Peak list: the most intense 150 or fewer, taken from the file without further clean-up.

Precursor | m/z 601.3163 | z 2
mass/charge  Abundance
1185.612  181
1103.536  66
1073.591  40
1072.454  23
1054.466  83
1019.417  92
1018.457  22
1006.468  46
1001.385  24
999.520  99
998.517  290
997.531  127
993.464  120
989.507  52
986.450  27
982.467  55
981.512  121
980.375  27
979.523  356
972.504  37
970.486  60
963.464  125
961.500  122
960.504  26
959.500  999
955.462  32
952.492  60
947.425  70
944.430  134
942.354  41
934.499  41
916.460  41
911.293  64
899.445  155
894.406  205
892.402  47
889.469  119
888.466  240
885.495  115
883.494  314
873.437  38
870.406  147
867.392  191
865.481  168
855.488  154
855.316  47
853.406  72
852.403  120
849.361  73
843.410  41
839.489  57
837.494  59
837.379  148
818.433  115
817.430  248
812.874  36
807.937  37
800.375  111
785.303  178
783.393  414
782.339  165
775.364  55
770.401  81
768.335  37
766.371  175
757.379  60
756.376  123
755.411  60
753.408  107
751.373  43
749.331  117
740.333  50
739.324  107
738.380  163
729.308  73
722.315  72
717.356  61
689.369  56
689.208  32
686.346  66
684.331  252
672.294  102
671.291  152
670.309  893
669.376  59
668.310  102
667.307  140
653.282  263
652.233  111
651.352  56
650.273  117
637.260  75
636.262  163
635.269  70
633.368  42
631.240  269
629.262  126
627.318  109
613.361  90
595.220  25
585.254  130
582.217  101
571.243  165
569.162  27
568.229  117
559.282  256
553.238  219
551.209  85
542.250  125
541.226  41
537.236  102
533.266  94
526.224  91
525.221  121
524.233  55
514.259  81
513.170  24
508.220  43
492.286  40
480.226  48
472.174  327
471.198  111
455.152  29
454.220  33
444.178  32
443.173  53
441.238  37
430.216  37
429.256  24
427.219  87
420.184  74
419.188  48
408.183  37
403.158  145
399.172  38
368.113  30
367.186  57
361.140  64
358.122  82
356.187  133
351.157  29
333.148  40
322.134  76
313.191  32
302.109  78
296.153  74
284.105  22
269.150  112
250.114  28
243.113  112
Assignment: EIAAQRTINW (99%)
Modifications: none | Formula: C53H84N16O16 | Explained intensity: 21% | Bonds covered: 8 of 9 | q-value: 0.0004 | Protein's organism: Homo sapiens | Order taken from the database: E1-I2
Peaks accounted for:
- 296.153: b3-H2O
- 302.109: y2-NH3
- 367.186: b4-H2O
- 533.266: y4
- 651.352: b6-H2O
- 669.376: b6
- 689.369: y5
- 770.401: b7
- 817.430: y6
- 818.433: y6 isotope
- 855.488: a8
- 865.481: b8-H2O
- 883.494: b8
- 888.466: y7
- 889.469: y7 isotope
- 959.500: y8
- 960.504: y8 isotope
- 979.523: b9-H2O
- 997.531: b9

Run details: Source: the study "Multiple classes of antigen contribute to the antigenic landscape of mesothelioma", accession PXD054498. The sample was prepared from Homo sapiens. The sample: material: pleural effusion cells; clinical group: epithelioid malignant pleural mesothelioma; extract: HLA class I peptides (W6/32 immunoprecipitation). There was no protease digestion in this experiment. Note that the instrument was Bruker Daltonics timsTOF series.